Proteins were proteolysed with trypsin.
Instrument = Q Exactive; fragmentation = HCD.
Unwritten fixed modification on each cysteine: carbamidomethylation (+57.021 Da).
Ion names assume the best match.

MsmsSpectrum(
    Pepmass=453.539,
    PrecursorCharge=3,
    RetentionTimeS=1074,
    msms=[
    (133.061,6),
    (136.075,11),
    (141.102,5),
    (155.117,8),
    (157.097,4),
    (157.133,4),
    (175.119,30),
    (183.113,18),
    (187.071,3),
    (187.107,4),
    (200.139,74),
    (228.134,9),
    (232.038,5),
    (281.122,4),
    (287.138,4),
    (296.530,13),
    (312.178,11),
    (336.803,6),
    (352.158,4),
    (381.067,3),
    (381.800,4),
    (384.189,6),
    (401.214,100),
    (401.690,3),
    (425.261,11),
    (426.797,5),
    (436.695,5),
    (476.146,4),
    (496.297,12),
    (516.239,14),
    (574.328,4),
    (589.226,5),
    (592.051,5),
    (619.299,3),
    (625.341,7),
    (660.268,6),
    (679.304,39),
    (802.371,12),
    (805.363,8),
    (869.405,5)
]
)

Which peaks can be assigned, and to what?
{"y_1": 175.119, "y_2": 312.178, "y_3": 425.261, "y_4": 496.297, "y_5": 625.341, "y_7": 869.405}

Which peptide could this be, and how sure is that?
1. M(ox)DNIDEEALHR: 99%

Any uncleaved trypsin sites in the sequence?
No site was missed.